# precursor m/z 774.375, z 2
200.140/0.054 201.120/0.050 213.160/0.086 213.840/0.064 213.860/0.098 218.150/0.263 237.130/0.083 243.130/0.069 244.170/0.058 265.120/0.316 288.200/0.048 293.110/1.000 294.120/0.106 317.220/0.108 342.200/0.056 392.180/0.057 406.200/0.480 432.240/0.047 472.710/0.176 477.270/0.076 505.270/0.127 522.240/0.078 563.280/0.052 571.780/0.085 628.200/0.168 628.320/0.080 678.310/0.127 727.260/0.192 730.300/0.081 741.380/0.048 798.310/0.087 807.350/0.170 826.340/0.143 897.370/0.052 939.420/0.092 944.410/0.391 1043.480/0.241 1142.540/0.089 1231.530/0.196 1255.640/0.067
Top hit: YELVVHEDMDVAK
Reliability: 0.99
PTMs: none
Theoretical neutral mass: 1546.7337 Da
Share of listed intensity explained: 76%
Backbone bonds with an ion: 10 of 12
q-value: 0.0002
Source protein: NADPH--cytochrome P450 reductase (Por, P00388)
Species: Rattus norvegicus
Measured neutral mass: 1546.735 Da
Assignments: 200.140 (y2-H2O); 201.120 (y2-NH3); 213.160 (int. LV); 218.150 (y2); 265.120 (a2); 293.110 (b2); 317.220 (y3); 342.200 (int. ELV); 406.200 (b3); 432.240 (y4); 472.710 (y8++); 477.270 (a4); 505.270 (b4); 522.240 (y9++); 563.280 (y5); 571.780 (y10++); 628.320 (y11++); 678.310 (y6); 741.380 (b6); 807.350 (y7); 944.410 (y8); 1043.480 (y9); 1142.540 (y10); 1231.530 (b10); 1255.640 (y11)

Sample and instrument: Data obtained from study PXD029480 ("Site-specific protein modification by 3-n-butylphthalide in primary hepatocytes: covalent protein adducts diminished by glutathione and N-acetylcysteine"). Species sampled: Rattus norvegicus. The study compares the hepatotoxicity of 3-n-butylphthalide and its major metabolites in primary human and rat hepatocytes, and maps covalent protein adducts formed by the reactive metabolite 3-OH-NBP. It also tests whether glutathione or N-acetylcysteine reduces these adducts. The single deposited run appears to be a control sample from rat hepatocytes. The peptides come from proteins digested with trypsin. The data come from Q Exactive HF-X.